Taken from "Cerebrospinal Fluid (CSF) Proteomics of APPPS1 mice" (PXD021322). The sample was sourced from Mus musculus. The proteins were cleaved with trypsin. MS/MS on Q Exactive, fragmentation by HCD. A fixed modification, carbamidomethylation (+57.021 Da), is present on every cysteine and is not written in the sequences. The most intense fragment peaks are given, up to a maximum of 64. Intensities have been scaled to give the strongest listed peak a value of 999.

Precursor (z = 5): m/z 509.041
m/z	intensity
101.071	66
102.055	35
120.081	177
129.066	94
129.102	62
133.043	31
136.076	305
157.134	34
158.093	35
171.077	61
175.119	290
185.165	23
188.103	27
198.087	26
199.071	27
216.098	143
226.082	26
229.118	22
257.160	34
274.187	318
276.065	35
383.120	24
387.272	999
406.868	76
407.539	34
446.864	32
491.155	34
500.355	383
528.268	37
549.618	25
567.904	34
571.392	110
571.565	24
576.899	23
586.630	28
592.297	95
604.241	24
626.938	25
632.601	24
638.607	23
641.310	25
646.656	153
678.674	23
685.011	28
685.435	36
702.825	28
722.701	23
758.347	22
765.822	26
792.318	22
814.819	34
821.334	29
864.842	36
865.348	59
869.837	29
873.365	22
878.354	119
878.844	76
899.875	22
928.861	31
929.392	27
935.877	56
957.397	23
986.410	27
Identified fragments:
175.119 y1+
274.187 y2+
387.272 y3+
500.355 y4+
571.392 y5+
685.435 y6+
702.825 y12++
592.297 y15+++
646.656 y16+++
216.098 b2+
491.155 b4+
604.241 b5+
864.842 b14++
158.093 y1-NH3+
257.160 y2-NH3+
198.087 b2-H2O+
199.071 b2-NH3+
188.103 a2+
229.118 internal DL
276.065 internal CD
101.071 imm Q
102.055 imm E
120.081 imm F
133.043 imm C(cam)
136.076 imm Y
865.348 b14++ iso1
Peptide candidates:
1. TNCDLYEKLGEYGFQNAILVR with a calcium ion in place of two protons (+37.947 Da); the site is not settled - 90%
Protein: Albumin (Alb, P07724)